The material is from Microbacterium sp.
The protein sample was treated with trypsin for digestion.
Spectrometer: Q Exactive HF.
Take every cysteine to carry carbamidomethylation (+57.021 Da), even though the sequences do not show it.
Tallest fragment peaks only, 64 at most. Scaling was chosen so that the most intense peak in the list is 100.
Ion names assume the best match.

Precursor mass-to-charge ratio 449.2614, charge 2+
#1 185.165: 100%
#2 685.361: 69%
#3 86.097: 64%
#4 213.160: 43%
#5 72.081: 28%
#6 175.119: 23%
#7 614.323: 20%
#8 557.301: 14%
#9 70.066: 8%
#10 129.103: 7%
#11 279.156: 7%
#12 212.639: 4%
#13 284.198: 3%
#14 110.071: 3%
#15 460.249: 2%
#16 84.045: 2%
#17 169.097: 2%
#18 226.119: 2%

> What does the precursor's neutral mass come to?
The calculation (m/z − 1.00728) × 2 returns 896.508 Da.

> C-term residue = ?
That is arginine (R).

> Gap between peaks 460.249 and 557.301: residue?
Taking the difference yields 97.052, in agreement with proline (P), residue mass 97.053.

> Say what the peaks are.
185.17 -> a2, 685.36 -> y7, 86.10 -> imm. L/I, 213.16 -> b2, 72.08 -> imm. V, 175.12 -> y1, 614.32 -> y6, 557.30 -> y5, 70.07 -> imm. P, 279.16 -> y5^2, 284.20 -> b3, 460.25 -> y4, 169.10 -> internal-PA, 226.12 -> internal-AGP

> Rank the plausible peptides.
1) LVAGPAVDR: 99%